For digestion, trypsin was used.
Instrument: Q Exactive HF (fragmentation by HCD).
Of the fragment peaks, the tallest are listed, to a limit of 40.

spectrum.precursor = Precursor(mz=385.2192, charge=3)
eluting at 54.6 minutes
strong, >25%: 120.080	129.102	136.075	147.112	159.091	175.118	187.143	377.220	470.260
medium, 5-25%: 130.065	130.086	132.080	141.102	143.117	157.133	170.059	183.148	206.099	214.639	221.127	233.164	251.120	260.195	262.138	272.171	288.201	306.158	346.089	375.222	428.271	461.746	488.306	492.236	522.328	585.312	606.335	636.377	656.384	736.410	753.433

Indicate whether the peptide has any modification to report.
No.

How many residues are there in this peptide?
Its length is 9 residues.

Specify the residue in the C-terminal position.
R = arginine.

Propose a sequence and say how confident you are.
#1 TLWPLDRPR 99%

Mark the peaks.
187.143  a2
377.220  y6^2+
159.091  imm W
470.260  y7^2+
175.118  y1
461.746  y7-NH3^2+
753.433  y6
214.639  y3^2+
272.171  y2
736.410  y6-NH3
428.271  y3
656.384  y5

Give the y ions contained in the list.
y1, y2, y3, y5, y6 and y7.

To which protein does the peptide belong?
Cullin-associated NEDD8-dissociated protein 2 (Cand2, Q6ZQ73), residues 550 to 558.

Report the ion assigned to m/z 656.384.
m/z 656.384 = y5; the last 5 residues (LDRPR), charge 1+.